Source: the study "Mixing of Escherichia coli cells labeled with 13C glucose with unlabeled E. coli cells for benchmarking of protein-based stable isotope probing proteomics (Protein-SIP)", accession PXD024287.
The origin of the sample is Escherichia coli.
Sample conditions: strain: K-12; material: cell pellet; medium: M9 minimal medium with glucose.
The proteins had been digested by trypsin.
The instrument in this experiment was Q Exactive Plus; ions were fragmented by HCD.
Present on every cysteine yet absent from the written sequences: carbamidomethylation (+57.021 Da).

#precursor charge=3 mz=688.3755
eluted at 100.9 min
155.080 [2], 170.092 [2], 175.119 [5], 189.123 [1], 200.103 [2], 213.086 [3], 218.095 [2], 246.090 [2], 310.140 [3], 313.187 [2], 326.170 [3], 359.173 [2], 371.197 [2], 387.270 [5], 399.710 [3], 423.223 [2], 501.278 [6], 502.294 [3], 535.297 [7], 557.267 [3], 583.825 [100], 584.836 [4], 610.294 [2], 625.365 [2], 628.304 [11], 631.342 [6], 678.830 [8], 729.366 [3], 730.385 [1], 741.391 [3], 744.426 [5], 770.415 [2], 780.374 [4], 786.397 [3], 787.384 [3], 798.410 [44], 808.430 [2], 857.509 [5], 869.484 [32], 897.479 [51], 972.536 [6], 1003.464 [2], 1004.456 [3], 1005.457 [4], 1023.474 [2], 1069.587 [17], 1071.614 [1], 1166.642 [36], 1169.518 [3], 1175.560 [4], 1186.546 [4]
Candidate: RAEAEALGVPPDLIEDVLR 99%
Mods: none
Formula: C90H151N25O30
Precursor error: -0.6 ppm
Cleavages seen: 13 of 18
Interpreted peaks:
y1 +R: 175.119
y3 +VL: 387.270
y4 +D: 502.294
y5 +E: 631.342
y6 +I: 744.426
y7 +L: 857.509
y8 +D: 972.536
y9 +P: 1069.587
y9++: 535.297
y10 +P: 1166.642
y10++: 583.825
b5: 557.267
b6 +A: 628.304
b7 +L: 741.391
b7++: 371.197
b8 +G: 798.410
b8++: 399.710
b9 +V: 897.479
b3-H2O++: 170.092
b6-H2O: 610.294
a8: 770.415
a9: 869.484
PD internal: 213.086
PPD internal: 310.140
PDL internal: 326.170
PPDL internal: 423.223